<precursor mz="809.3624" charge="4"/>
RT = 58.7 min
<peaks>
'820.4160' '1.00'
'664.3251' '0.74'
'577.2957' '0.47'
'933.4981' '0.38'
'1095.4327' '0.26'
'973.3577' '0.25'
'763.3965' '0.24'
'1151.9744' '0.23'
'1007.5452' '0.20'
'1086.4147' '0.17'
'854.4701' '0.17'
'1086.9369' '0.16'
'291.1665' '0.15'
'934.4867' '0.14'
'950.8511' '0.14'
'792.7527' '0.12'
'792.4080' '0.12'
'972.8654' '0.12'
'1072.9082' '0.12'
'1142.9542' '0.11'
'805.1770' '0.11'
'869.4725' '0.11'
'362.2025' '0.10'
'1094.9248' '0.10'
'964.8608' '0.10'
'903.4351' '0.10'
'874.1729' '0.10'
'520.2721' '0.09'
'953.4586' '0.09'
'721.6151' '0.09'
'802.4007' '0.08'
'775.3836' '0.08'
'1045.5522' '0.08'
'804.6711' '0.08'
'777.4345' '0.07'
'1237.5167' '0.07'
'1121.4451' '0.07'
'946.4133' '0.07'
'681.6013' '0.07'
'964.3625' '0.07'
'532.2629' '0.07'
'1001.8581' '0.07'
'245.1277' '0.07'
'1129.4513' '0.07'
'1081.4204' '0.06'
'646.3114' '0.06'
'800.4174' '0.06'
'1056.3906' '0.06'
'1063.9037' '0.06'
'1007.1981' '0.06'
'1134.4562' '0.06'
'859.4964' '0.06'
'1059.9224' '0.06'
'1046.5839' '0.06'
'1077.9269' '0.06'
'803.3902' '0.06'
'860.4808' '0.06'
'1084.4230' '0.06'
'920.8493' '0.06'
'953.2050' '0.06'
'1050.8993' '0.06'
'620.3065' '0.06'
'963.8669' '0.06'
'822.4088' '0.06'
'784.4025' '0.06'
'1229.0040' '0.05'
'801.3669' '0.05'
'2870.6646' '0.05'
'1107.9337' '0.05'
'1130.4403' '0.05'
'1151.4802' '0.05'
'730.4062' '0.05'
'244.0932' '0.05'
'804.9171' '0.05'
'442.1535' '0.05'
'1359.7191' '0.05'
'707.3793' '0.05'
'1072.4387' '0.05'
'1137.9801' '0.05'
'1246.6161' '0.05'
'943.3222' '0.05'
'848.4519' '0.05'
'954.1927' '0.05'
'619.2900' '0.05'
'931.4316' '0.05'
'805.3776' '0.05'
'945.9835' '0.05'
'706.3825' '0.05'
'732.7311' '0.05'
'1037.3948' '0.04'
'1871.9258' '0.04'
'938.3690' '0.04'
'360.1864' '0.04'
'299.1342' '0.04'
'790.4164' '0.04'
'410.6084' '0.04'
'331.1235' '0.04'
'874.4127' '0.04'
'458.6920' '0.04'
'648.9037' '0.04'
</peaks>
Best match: AGDSEQTLQNHQQPNGGEPFLIGVSGGTASGK, carrying an iron(III) ion in place of three protons (+52.911 Da) at an undetermined site - possible, 40% or something else - possible, 60%
Neutral mass: 3233.420 Da
Annotation: 820.4160 is y10, 664.3251 is y8, 577.2957 is y7, 933.4981 is y11, 763.3965 is y9, 1086.4147 is b20-NH3^2, 291.1665 is y3, 972.8654 is b18^2, 1142.9542 is b21-NH3^2, 362.2025 is y4, 1094.9248 is b20^2, 964.8608 is b18-NH3^2 13C, 520.2721 is y6, 802.4007 is y10-H2O, 964.3625 is b18-NH3^2, 245.1277 is internal PF, 646.3114 is y8-H2O, 1046.5839 is y12, 803.3902 is y10-NH3, 963.8669 is b18-H2O^2, 1151.4802 is b21^2, 244.0932 is b3, 331.1235 is b4

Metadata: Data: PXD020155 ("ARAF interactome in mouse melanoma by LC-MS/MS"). Species sampled: Mus musculus. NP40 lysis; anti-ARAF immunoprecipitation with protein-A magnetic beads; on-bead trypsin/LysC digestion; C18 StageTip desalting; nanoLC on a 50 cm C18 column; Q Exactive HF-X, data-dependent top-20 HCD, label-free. Sample details: strain: NRAS-mutated mouse melanoma cells; material: cultured melanoma cells; medium: HAM F-12 with 10% fetal bovine serum; extract: anti-ARAF immunoprecipitation, on-bead tryptic digest. enzyme=trypsin. Fragmentation by HCD; spectra measured on Q Exactive HF-X.